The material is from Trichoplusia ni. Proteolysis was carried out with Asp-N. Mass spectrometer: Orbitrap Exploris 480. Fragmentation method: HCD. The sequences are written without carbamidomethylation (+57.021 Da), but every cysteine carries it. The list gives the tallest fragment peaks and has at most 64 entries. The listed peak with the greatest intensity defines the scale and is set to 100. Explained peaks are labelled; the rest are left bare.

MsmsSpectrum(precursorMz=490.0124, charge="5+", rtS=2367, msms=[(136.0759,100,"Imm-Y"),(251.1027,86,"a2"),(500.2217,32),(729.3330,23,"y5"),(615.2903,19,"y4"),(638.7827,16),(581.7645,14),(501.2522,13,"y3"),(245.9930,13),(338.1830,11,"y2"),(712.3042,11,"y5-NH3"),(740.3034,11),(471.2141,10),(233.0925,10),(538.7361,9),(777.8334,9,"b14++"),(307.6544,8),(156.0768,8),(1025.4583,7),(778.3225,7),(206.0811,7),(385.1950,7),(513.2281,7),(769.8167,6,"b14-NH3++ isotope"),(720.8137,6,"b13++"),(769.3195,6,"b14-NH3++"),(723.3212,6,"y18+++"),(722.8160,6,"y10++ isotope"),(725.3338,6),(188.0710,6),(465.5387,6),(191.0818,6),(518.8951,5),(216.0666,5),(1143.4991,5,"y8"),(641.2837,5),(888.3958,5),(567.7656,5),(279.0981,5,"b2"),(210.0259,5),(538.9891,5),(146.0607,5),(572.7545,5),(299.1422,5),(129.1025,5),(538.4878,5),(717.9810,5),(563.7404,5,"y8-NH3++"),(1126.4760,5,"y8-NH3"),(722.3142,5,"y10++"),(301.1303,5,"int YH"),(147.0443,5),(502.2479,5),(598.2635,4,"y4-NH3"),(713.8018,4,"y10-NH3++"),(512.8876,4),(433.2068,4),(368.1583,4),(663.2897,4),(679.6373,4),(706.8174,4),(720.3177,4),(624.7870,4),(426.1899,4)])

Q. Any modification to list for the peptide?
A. None to report.

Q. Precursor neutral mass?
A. Neutral mass = 5 × (m/z − 1.00728) = 2445.026 Da.

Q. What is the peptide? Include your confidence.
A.
1. DYDGRGGGPQYHHNYNNYRY (confidence 99%)